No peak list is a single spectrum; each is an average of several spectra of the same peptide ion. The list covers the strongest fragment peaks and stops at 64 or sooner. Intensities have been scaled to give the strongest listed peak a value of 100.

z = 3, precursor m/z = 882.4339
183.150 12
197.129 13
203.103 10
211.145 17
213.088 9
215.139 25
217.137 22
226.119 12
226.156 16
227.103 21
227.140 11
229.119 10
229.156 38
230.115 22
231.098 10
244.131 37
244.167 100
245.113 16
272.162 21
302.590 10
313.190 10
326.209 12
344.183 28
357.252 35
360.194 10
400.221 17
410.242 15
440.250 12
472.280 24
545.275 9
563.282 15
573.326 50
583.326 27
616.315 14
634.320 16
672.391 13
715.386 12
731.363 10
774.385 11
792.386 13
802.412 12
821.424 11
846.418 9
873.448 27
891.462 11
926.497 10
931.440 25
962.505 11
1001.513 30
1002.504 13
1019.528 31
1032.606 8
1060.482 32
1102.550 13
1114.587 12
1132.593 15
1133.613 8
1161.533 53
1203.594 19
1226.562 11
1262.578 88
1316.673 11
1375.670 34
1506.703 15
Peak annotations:
y2	244.167
y3	357.252
y4	472.280
y5	573.326
y6	672.391
b3	272.162
b4	400.221
b5	563.282
b6	634.320
b8	792.386
b9	891.462
b10	962.505
b11	1019.528
b12	1132.593
y2-H2O	226.156
y2-NH3	227.140
y7-NH3	802.412
b5-H2O	545.275
b6-H2O	616.315
b8-H2O	774.385
b9-H2O	873.448
b11-H2O	1001.513
b11-NH3	1002.504
b12-H2O	1114.587
b14-NH3	1375.670
internal-LP-CO	183.150
internal-IT-H2O	197.129
internal-TT	203.103
internal-LP	211.145
internal-TE-H2O	213.088
internal-IT	215.139
internal-DL	229.119
internal-AAS	230.115
internal-TE	231.098
internal-ALQ	313.190
b12 13C	1133.613
Peptide call: SALQYAASVAGLM[Oxidation]ITTECM[Oxidation]VTDLPK - 0.99
Molecular formula: C113H189N27O39S3 | Share of listed intensity explained: 55% | From protein: Chaperonin GroEL (groEL, P0A6F5) | Taxon: Escherichia coli

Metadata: Derived from Escherichia coli. The peptide ions were fragmented by HCD.